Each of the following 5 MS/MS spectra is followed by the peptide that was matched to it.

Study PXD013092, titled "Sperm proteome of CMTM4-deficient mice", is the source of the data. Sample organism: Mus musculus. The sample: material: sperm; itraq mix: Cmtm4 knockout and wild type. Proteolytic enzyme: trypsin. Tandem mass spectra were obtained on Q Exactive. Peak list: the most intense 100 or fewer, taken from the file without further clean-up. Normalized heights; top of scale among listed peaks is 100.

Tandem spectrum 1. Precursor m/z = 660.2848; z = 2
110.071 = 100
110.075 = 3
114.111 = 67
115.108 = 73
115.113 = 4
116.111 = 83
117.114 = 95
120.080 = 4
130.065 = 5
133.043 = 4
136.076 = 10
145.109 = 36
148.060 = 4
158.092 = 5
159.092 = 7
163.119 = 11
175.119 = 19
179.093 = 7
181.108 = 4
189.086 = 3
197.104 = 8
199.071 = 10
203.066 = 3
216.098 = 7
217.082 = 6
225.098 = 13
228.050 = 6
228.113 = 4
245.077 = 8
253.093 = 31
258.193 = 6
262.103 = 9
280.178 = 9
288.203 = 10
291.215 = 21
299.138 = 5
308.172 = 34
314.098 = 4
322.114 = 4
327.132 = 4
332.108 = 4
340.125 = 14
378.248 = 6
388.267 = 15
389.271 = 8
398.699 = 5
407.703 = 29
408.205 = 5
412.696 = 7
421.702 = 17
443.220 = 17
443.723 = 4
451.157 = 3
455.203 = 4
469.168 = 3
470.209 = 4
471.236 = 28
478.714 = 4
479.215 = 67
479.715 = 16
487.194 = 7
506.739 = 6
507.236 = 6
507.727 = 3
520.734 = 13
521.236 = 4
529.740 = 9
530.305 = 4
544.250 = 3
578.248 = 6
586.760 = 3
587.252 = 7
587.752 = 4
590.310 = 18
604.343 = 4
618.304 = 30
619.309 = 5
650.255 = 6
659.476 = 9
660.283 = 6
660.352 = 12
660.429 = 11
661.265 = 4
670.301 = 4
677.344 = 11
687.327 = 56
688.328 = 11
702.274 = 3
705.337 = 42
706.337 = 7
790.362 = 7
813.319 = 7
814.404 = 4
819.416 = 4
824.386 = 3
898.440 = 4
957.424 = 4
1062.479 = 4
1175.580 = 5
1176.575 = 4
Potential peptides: {"[+144.1021]-YYFSHDTNE": "99%"}
Labelled peaks: 110.071 (immonium H); 117.114 (reporter ion); 116.111 (reporter ion); 115.108 (reporter ion); 479.215 (b6++); 114.111 (reporter ion); 687.327 (b4-H2O); 705.337 (b4); 145.109 (whole tag); 308.172 (b1); 253.093 (internal-HD); 618.304 (b3); 471.236 (b2); 590.310 (a3); 421.702 (b5++); 479.715 (b6++ iso1); 340.125 (internal-SHD); 225.098 (internal-SH); 520.734 (b7-H2O++); 688.328 (b4-H2O iso1); 677.344 (a4); 199.071 (internal-DT-H2O); 136.076 (immonium Y); 529.740 (b7++); 262.103 (y2); 280.178 (a1); 245.077 (y2-NH3); 197.104 (internal-SH-CO); 706.337 (b4 iso1); 412.696 (b5-H2O++); 487.194 (internal-FSHD); 216.098 (internal-TN); 660.283 (parent++); 578.248 (b8-NH3++); 217.082 (internal-DT); 619.309 (b3 iso1); 470.209 (b6-H2O++); 120.080 (immonium F); 322.114 (internal-SHD-H2O); 148.060 (y1); 115.113 (reporter ion); 521.236 (b7-H2O++ iso1); 957.424 (b6); 824.386 (b5-H2O); 702.274 (y6); 586.760 (b8++); 189.086 (internal-DT-CO)

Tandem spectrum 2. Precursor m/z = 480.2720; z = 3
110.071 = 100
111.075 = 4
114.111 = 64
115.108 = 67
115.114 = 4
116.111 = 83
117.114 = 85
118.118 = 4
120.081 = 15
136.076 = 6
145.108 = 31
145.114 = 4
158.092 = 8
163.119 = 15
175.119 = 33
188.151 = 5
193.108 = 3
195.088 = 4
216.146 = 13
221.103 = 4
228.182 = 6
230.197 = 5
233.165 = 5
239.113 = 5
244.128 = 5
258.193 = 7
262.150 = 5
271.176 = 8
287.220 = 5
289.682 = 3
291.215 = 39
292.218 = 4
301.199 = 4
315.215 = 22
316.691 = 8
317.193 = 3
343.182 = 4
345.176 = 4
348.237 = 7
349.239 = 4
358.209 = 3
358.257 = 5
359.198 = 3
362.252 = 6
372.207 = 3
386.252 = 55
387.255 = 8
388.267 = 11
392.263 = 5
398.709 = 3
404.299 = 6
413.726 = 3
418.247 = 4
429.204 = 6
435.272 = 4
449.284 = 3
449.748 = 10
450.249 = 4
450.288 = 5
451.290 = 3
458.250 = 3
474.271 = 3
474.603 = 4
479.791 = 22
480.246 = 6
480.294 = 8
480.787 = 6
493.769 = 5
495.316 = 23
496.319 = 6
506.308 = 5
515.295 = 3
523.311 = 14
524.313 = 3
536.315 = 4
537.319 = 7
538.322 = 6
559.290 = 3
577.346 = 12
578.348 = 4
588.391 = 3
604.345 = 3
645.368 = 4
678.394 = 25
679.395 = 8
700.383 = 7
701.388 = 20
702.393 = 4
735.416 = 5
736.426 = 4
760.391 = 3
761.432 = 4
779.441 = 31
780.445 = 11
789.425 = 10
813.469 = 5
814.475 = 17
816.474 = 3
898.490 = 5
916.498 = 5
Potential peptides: {"[+144.1021]-AVAHHTTAAFIR": "99%"}
Labelled peaks: 110.071 (immonium H); 117.114 (reporter ion); 116.111 (reporter ion); 115.108 (reporter ion); 114.111 (reporter ion); 386.252 (b3); 175.119 (y1); 145.108 (whole tag); 779.441 (y7); 678.394 (y6); 495.316 (a4); 315.215 (b2); 120.081 (immonium F); 523.311 (b4); 216.146 (b1); 577.346 (y5); 780.445 (y7 iso1); 449.748 (y8-H2O++); 158.092 (y1-NH3); 387.255 (b3 iso1); 679.395 (y6 iso1); 271.176 (y2-NH3); 496.319 (a4 iso1); 188.151 (a1); 506.308 (y4); 358.257 (a3); 287.220 (a2); 916.498 (y8); 898.490 (y8-H2O); 239.113 (internal-HT); 493.769 (b9-H2O++); 244.128 (internal-TAA); 115.114 (reporter ion); 221.103 (internal-HT-H2O); 418.247 (y3-NH3); 578.348 (y5 iso1); 111.075 (immonium H iso1); 118.118 (reporter ion iso1); 474.603 (parent-H2O+++ iso1); 450.249 (y8-H2O++ iso1); 435.272 (y3); 345.176 (internal-TTAA); 474.271 (parent-H2O+++); 458.250 (b8-H2O++); 372.207 (b6-H2O++); 524.313 (b4 iso1)

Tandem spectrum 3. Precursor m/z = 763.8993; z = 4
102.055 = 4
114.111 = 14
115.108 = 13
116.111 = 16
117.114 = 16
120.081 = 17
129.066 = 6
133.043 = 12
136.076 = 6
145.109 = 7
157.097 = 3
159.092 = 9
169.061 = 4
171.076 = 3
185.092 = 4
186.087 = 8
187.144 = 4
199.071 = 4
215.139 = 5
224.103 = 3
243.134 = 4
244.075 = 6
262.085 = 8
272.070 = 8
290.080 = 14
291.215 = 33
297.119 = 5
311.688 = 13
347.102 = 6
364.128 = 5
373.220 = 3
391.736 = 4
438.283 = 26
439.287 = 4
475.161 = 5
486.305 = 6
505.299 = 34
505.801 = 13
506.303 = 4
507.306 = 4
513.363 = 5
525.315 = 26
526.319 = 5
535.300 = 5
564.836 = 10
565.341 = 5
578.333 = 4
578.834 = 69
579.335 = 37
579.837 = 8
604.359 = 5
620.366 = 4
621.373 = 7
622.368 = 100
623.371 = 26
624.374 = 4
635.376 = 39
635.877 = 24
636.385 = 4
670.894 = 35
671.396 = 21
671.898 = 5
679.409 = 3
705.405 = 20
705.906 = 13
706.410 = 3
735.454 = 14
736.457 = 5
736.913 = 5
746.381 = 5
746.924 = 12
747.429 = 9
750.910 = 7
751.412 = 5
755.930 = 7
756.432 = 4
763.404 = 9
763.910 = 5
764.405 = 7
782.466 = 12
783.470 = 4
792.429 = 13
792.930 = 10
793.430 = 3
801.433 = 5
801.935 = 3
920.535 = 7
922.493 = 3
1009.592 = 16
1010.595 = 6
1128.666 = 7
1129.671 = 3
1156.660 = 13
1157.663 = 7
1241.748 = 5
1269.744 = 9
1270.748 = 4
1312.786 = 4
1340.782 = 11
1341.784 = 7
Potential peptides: {"[+144.1021]-LVRPGDINFLAC[+57.0215]TLEC[+57.0215]EGQLPSFK[+144.1021]": "99%"}
Labelled peaks: 622.368 (y4); 578.834 (b9++); 635.376 (b10++); 579.335 (b9++ iso1); 670.894 (b11++); 505.299 (b8++); 291.215 (y1); 623.371 (y4 iso1); 525.315 (y3); 438.283 (y2); 635.877 (b10++ iso1); 671.396 (b11++ iso1); 120.081 (immonium F); 117.114 (reporter ion); 1009.592 (b8); 116.111 (reporter ion); 735.454 (y5); 290.080 (internal-EC[+57.0215]); 114.111 (reporter ion); 115.108 (reporter ion); 1156.660 (b9); 792.429 (b13-H2O++); 311.688 (y4++); 505.801 (b8++ iso1); 133.043 (immonium C(cam)); 782.466 (b6); 1340.782 (b11); 792.930 (b13-H2O++ iso1); 1269.744 (b10); 579.837 (b9++ iso2); 262.085 (internal-C[+57.0215]T); 186.087 (internal-GQ); 272.070 (internal-EC[+57.0215]-H2O); 1128.666 (a9); 750.910 (b12++); 145.109 (whole tag); 920.535 (y7); 1157.663 (b9 iso1); 1341.784 (b11 iso1); 347.102 (internal-C[+57.0215]EG); 1010.595 (b8 iso1); 244.075 (internal-C[+57.0215]T-H2O); 475.161 (internal-C[+57.0215]EGQ); 1241.748 (a10); 671.898 (b11++ iso2); 604.359 (y4-H2O); 801.433 (b13++); 526.319 (y3 iso1); 513.363 (b3); 215.139 (internal-TL); 751.412 (b12++ iso1); 736.457 (y5 iso1); 1270.748 (b10 iso1); 439.287 (y2 iso1); 1312.786 (a11); 187.144 (internal-TL-CO); 185.092 (internal-PS); 102.055 (immonium E); 391.736 (b6++); 506.303 (b8++ iso2); 624.374 (y4 iso2); 783.470 (b6 iso1); 507.306 (y3-H2O); 243.134 (internal-LE); 793.430 (b13-H2O++ iso2); 1129.671 (a9 iso1); 922.493 (b15++); 801.935 (b13++ iso1); 157.097 (internal-PS-CO)

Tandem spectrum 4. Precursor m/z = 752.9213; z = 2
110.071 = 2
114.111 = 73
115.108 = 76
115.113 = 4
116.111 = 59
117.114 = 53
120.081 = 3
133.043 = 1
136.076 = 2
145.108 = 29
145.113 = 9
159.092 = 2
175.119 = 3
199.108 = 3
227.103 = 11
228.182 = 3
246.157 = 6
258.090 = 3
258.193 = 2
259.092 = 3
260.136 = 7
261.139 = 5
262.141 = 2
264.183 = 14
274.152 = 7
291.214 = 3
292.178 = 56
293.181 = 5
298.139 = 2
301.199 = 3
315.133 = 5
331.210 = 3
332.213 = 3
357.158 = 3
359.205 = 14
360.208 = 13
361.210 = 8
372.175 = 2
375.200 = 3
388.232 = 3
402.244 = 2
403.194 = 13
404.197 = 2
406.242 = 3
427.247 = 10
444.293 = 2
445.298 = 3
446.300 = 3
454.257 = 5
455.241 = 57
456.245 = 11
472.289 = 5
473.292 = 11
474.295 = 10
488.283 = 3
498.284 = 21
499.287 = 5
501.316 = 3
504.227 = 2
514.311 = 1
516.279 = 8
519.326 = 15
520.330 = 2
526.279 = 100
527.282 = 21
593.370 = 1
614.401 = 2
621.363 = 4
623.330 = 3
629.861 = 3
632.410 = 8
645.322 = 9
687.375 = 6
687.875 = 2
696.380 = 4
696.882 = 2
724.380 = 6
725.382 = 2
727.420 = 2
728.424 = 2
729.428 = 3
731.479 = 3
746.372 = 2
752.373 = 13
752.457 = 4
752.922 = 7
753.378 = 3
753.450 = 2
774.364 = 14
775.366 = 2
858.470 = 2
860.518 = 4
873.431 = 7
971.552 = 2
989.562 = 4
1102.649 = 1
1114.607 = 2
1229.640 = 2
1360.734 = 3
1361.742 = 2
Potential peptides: {"[+144.1021]-EELEEVIK[+144.1021]DI": "99%"}
Labelled peaks: 115.108 (reporter ion); 114.111 (reporter ion); 116.111 (reporter ion); 117.114 (reporter ion); 145.108 (whole tag); 519.326 (y3); 774.364 (b5); 403.194 (b2); 645.322 (b4); 516.279 (b3); 632.410 (y4); 752.922 (parent++); 274.152 (b1); 873.431 (b6); 246.157 (a1); 687.375 (b9++); 989.562 (y7); 115.113 (reporter ion); 860.518 (y6); 731.479 (y5); 488.283 (a3); 375.200 (a2); 629.861 (b8++); 501.316 (y3-H2O); 775.366 (b5 iso1); 372.175 (internal-ELE); 971.552 (y7-H2O); 520.330 (y3 iso1); 687.875 (b9++ iso1); 746.372 (a5); 614.401 (y4-H2O); 404.197 (b2 iso1); 1102.649 (y8)

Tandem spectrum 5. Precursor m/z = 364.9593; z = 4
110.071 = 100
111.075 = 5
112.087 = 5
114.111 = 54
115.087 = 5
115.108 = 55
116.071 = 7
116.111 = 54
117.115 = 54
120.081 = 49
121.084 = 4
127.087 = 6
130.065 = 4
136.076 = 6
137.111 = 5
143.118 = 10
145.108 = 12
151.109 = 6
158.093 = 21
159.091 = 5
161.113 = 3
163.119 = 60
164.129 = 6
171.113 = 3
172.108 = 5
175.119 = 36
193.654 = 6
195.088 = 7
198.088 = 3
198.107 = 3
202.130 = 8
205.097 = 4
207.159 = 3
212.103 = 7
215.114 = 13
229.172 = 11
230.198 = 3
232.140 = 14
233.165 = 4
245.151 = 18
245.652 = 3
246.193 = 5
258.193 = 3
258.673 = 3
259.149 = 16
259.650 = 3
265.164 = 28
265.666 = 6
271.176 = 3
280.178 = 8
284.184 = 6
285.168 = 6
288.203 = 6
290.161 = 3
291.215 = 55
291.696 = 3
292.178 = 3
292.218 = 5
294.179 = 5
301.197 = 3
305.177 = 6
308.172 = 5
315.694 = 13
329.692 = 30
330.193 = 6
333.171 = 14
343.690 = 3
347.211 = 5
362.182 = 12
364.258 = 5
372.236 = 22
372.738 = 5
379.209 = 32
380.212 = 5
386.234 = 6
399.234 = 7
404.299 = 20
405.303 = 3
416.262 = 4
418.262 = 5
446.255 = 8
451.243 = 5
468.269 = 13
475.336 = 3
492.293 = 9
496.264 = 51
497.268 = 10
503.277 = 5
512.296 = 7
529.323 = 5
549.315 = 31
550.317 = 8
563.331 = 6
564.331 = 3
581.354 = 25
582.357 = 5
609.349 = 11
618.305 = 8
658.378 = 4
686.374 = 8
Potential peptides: {"[+144.1021]-IEDLALQNQIR": "90%"}
Labelled peaks: 115.108 (reporter ion); 114.111 (reporter ion); 116.111 (reporter ion); 117.115 (reporter ion); 175.119 (y1); 158.093 (y1-NH3); 145.108 (whole tag); 512.296 (y4-H2O); 399.234 (y3-NH3); 288.203 (y2); 112.087 (immonium R-NH3); 416.262 (y3); 258.193 (b1); 230.198 (a1); 271.176 (y2-NH3)